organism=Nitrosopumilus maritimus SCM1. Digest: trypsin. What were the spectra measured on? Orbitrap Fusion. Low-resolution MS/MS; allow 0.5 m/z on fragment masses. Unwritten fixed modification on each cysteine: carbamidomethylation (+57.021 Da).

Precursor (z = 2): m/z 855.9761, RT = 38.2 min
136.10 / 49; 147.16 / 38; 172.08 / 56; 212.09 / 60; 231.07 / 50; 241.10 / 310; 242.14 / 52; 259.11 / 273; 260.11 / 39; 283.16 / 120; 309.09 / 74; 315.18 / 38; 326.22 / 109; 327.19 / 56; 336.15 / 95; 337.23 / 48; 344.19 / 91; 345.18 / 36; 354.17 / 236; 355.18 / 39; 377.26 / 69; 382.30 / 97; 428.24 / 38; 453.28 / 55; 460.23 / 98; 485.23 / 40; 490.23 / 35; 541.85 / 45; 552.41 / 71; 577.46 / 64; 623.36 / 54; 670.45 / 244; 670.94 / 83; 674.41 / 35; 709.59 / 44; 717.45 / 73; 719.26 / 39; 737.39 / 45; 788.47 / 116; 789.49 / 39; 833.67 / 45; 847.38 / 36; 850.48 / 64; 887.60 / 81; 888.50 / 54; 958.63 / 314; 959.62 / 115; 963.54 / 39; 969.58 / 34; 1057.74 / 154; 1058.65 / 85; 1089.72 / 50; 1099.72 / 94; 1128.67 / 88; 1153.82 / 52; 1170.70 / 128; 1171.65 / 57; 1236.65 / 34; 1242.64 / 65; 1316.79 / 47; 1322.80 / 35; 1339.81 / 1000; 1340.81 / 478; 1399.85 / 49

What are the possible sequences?
GNSIPNAVAVANIITEK
Match confidence: 99%

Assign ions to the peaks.
147.16 = y1, 172.08 = b2, 231.07 = a3, 241.10 = b3-H2O, 259.11 = b3, 344.19 = a4, 354.17 = b4-H2O, 377.26 = y3, 490.23 = y4, 670.45 = y13^2, 717.45 = y6, 788.47 = y7, 789.49 = y7 13C, 887.60 = y8, 888.50 = y8 13C, 958.63 = y9, 959.62 = y9 13C, 1057.74 = y10, 1058.65 = y10 13C, 1128.67 = y11, 1242.64 = y12, 1316.79 = b14-H2O, 1322.80 = y13-NH3, 1339.81 = y13, 1340.81 = y13 13C

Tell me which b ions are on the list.
b2 and b3.

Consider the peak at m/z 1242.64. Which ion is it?
m/z 1242.64 = y12; the last 12 residues (NAVAVANIITEK), charge 1+.